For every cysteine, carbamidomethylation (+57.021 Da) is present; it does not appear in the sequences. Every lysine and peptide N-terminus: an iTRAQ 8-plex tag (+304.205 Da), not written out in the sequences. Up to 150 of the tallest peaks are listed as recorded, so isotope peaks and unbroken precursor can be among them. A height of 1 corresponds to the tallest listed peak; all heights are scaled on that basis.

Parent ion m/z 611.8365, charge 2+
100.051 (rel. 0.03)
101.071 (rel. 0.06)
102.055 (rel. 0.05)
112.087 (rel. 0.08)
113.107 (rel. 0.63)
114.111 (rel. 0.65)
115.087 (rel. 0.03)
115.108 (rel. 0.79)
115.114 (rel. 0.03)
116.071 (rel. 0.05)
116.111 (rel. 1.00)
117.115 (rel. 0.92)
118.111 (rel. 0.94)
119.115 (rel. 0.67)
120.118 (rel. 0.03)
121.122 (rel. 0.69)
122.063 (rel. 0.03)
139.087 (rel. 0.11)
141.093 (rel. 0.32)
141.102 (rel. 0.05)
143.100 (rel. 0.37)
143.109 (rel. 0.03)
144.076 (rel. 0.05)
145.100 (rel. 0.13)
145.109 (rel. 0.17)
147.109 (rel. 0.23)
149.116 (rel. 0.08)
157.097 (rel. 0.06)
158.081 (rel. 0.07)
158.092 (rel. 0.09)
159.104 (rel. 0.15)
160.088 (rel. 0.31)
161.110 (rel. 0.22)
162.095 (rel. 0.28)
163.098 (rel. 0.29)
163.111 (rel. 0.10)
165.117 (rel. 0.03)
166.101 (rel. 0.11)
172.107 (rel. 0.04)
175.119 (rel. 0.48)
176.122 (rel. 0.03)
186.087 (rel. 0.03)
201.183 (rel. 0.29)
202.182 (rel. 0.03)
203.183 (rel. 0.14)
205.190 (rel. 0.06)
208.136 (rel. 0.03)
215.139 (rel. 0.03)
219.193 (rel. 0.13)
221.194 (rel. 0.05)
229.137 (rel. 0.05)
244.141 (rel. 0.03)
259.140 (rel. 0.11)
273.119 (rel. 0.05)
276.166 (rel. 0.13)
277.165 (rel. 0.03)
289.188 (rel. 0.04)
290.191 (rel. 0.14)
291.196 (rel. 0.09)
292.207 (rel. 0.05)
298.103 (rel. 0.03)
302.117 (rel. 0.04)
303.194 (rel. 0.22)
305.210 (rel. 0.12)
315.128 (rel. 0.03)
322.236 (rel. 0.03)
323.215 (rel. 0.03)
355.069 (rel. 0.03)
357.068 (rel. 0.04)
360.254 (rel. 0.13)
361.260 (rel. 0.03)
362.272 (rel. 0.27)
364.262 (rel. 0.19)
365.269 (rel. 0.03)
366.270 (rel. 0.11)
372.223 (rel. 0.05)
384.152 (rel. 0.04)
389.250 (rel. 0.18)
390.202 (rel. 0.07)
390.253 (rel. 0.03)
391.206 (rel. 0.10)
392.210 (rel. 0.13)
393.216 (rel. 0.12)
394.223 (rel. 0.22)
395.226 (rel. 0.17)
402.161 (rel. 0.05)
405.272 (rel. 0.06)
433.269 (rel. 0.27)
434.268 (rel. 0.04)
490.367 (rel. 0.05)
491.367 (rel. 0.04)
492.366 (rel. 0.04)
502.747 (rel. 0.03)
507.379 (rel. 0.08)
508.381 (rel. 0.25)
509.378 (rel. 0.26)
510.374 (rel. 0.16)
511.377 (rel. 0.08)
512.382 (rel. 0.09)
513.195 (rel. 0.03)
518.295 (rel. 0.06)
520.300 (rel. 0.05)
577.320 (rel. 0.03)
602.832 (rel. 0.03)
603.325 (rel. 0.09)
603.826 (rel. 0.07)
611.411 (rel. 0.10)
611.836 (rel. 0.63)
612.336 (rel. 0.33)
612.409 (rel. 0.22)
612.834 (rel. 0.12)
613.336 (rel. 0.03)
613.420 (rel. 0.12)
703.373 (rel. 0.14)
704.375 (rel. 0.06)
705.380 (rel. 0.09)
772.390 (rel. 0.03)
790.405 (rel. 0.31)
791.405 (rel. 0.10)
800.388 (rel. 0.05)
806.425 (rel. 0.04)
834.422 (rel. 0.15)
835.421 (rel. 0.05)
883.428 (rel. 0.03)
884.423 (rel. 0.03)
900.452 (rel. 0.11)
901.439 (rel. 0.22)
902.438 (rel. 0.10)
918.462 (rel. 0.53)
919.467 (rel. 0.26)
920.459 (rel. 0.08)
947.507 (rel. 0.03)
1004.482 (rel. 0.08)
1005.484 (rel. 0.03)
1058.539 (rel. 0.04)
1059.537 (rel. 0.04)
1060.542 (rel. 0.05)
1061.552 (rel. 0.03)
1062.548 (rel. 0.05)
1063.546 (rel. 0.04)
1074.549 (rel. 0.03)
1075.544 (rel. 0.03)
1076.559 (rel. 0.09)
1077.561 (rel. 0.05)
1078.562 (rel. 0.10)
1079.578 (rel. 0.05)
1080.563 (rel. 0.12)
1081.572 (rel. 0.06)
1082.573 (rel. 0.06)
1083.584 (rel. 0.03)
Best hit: QSGQEITR (99%)
Elemental formula: C43[13C]7H87N16[15N]O18
Theoretical neutral mass: 1221.6620 Da
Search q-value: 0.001
From protein: Transglutaminase-like domain-containing protein (MAE_05380, B0JP49)
Location: 132-139
Taxon: Microcystis aeruginosa
Residues the ladder does not order: none
Assigned peaks:
* 175.119 = y1
* 276.166 = y2
* 389.250 = y3
* 518.295 = y4
* 703.373 = y6
* 790.405 = y7
* 433.269 = b1
* 520.300 = b2
* 577.320 = b3
* 705.380 = b4
* 834.422 = b5
* 947.507 = b6
* 158.092 = y1-NH3
* 259.140 = y2-NH3
* 372.223 = y3-NH3
* 772.390 = y7-H2O
* 405.272 = a1
* 806.425 = a5
* 602.832 = prec-H2O++
* 603.325 = prec-NH3++
* 611.836 = prec++
* 273.119 = SGQ internal
* 315.128 = GQE internal
* 402.161 = SGQE internal
* 101.071 = imm Q
* 102.055 = imm E
* 112.087 = imm R-NH3
* 305.210 = tag ion
* 113.107 = reporter ion
* 114.111 = reporter ion
* 115.108 = reporter ion
* 115.114 = reporter ion
* 116.111 = reporter ion
* 117.115 = reporter ion
* 118.111 = reporter ion
* 119.115 = reporter ion
* 120.118 = reporter ion
* 121.122 = reporter ion
* 176.122 = y1 13C
* 390.253 = y3 13C
* 434.268 = b1 13C
* 603.826 = prec-NH3++ 13C
* 612.336 = prec++ 13C
* 612.834 = prec++ 13C2
* 613.336 = prec++ 13C3
* 704.375 = y6 13C
* 791.405 = y7 13C
* 835.421 = b5 13C

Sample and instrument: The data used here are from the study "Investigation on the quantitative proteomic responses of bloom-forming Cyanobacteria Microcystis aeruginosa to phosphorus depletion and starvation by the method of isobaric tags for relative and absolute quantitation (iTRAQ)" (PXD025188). Taxonomy: Microcystis aeruginosa. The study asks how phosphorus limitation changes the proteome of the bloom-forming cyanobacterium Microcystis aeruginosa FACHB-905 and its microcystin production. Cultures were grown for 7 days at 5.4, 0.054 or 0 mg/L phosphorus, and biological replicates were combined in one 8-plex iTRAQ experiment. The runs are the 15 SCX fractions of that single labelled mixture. Peptides were produced with trypsin as the protease. Fragmentation: HCD; instrument: Q Exactive HF.